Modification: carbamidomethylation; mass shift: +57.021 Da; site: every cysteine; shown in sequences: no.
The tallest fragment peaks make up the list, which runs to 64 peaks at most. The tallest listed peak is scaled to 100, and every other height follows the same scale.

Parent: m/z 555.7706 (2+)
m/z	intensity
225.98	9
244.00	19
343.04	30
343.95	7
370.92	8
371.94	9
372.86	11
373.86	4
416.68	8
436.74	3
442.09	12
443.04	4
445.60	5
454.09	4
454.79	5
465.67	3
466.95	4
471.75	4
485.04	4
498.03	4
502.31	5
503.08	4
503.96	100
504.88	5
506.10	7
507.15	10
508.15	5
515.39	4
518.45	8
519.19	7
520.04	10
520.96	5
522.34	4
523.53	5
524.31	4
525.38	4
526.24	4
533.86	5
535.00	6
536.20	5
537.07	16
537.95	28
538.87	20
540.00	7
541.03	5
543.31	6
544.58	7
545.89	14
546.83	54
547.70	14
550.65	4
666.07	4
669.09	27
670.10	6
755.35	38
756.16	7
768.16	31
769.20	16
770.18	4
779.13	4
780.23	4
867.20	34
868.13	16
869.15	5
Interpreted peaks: y4 (506.10) | y5 +Y (669.09) | y6 +V (768.16) | y7 +V (867.20) | b2 +NE (244.00) | b3 +V (343.04) | b4 +V (442.09) | b2-H2O (225.98) | prec-H2O++ (546.83) | b4 isotope (443.04) | y5 isotope (670.10) | y6 isotope (769.20) | y7 isotope (868.13)
Plausible peptides:
* NEVVYEETK (confidence 85%)
Modifications: none; Precursor error: +2.3 ppm; Explained intensity: 36%; Cleavages seen: 4 of 8; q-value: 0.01

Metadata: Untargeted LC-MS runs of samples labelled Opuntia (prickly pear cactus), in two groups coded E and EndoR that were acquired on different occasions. The protease here was trypsin. Fragmented by CID. The fragment scans are low resolution (about ±0.5 m/z).